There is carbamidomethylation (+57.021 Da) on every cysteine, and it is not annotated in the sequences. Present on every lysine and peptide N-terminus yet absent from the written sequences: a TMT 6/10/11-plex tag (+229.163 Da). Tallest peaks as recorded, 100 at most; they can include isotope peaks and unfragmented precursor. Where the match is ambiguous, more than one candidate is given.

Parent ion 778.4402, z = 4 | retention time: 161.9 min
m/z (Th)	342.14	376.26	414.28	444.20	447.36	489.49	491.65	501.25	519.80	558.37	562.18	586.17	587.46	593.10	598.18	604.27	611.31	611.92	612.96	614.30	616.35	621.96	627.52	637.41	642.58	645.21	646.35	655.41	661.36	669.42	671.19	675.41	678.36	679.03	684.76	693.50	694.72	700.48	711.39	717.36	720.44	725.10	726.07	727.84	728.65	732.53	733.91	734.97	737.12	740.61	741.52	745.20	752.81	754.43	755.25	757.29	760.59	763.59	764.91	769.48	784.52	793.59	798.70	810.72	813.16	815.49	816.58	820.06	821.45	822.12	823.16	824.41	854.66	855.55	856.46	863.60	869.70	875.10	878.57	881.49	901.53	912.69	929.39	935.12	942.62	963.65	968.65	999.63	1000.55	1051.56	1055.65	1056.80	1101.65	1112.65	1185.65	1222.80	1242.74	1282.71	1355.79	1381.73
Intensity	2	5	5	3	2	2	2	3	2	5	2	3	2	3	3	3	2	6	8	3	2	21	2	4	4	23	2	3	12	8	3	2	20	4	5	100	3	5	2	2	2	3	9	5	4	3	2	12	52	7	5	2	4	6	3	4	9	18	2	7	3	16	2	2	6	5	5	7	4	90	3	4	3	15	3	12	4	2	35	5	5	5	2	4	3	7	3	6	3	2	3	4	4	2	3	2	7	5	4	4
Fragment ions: 376.26 = y1 +K; 489.49 = y2 +L; 645.21 = y10^2; 693.50 = y11^2 +P; 737.12 = y12^2 +S; 793.59 = y13^2 +L; 822.12 = y14^2 +G; 878.57 = y15^2 +L; 935.12 = y16^2 +L; 558.37 = b4; 855.55 = b7 +SPL; 999.63 = b9 +GS; 1185.65 = b11 +GE; 1242.74 = b12 +G; 621.96 = b12^2; 1355.79 = b13 +L; 678.36 = b13^2; 734.97 = b14^2 +L; 763.59 = b15^2 +G; 863.60 = b17^2 +LS; 726.07 = b14-18^2; 856.46 = b7 13C; 1000.55 = b9 13C
Best hit: AIGSSPLGSGEGLLGLSPGPNGHSHLLK
Probability correct: 0.99
Mods: only the fixed ones | Chemical formula: C132[13C]8H230N36[15N]2O41 | Matched intensity: 61% | Bond coverage: 13 of 27 | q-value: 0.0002 | Source protein: Ribonucleoprotein PTB-binding 1 (RAVER1, Q8IY67) | Protein positions: 508-535 | Taxon: Homo sapiens | Neutral mass: 3109.732 Da

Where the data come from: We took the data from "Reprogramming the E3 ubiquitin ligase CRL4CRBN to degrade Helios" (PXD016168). This sample is of Homo sapiens origin. Experimental condition: run type: fraction series; strain: Jurkat; material: cells; health: T-cell acute lymphoblastic leukemia cell line; time: 4 hours; tmt channels: vehicle (DMSO) x3, ALV1 1 µM, ALV2 1 µM; fraction: 24. Proteins were cut into peptides with trypsin. Setup: Orbitrap Fusion Lumos, CID. Low-resolution MS/MS; allow 0.5 m/z on fragment masses.